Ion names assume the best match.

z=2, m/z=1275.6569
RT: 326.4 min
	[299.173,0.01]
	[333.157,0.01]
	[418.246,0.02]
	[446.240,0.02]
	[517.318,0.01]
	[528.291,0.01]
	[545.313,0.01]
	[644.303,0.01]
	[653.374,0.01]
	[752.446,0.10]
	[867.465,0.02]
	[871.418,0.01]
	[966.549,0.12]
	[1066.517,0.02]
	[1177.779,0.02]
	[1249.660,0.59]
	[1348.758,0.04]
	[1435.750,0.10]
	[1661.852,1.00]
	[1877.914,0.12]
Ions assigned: 653.374 [y5+], 752.446 [y6+ +V], 867.465 [y7+ +D], 966.549 [y8+ +V], 1249.660 [y11+ +PAD], 1435.750 [y13+ +SV], 1661.852 [y15+ +PE], 1877.914 [y17+ +SE], 299.173 [b3+ +LAN], 446.240 [b4+ +F], 545.313 [b5+ +V], 418.246 [y3-NH3+], 528.291 [b5-NH3+], 871.418 [b8-H2O+], 333.157 [internal-ANF]
Top candidate: LANFVQSEPESVPADVDVFALFR (0.99)
Modified residues: none
Chemical formula: C117H176N28O36
Theoretical neutral mass: 2549.2802 Da
Matched intensity: 95%
Neutral mass: 2549.299 Da
Order not shown by the fragments: L1-N3, S7-E8, P9-E10, S11-V12, P13-D15, F19-R23

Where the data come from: Species in the dataset: Homo sapiens and Toxoplasma gondii RH. The proteins underwent trypsin digestion. Instrument = Q Exactive HF.